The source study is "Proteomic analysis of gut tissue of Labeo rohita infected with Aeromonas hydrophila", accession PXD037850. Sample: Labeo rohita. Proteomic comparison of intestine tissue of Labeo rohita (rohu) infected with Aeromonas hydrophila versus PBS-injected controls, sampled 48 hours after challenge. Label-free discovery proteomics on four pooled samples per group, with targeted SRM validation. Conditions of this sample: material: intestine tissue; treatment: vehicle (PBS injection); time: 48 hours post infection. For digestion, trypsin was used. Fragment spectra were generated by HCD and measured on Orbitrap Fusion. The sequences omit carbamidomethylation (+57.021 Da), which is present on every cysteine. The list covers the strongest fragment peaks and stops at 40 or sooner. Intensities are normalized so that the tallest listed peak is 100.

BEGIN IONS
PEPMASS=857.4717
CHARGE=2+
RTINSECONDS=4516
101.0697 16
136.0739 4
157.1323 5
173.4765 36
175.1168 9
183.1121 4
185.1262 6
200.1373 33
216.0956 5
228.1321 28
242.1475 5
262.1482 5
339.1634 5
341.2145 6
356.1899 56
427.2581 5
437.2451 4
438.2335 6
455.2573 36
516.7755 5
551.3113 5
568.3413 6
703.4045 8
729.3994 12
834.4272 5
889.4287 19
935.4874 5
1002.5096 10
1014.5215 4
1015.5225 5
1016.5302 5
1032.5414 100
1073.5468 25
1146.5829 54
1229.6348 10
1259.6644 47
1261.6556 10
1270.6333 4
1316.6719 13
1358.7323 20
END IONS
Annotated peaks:
175.1168 → y1+ +R
703.4045 → y6+
935.4874 → y8+ +TM
1032.5414 → y9+ +P
516.7755 → y9++
1146.5829 → y10+ +N
1259.6644 → y11+ +L
1358.7323 → y12+ +V
228.1321 → b2+ +NL
356.1899 → b3+ +Q
455.2573 → b4+ +V
568.3413 → b5+ +L
1014.5215 → y9-H2O+
1015.5225 → y9-NH3+
339.1634 → b3-NH3+
437.2451 → b4-H2O+
438.2335 → b4-NH3+
551.3113 → b5-NH3+
200.1373 → a2+
242.1475 → int. LQ
341.2145 → int. LQV
101.0697 → imm. Q
1016.5302 → y9-NH3+ isotope
Candidates, best first:
- NLQVLNPTMTTLNVR [0.99]
Modifications: none
Monoisotopic mass: 1712.9243 Da
Precursor error: +2.6 ppm
Explained intensity: 72%
Bond coverage: 8 of 14
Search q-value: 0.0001
Order not shown by the fragments: N1-L2, T8-M9, T10-V14
Looks chimeric with: AISQSGVALCPWAISR (2+), giving b2+ 185.1262, y2+ 262.1482, y6+ 729.3994, y7+ 889.4287, y8+ 1002.5096, y9+ 1073.5468, y11+ 1229.6348, y12+ 1316.6719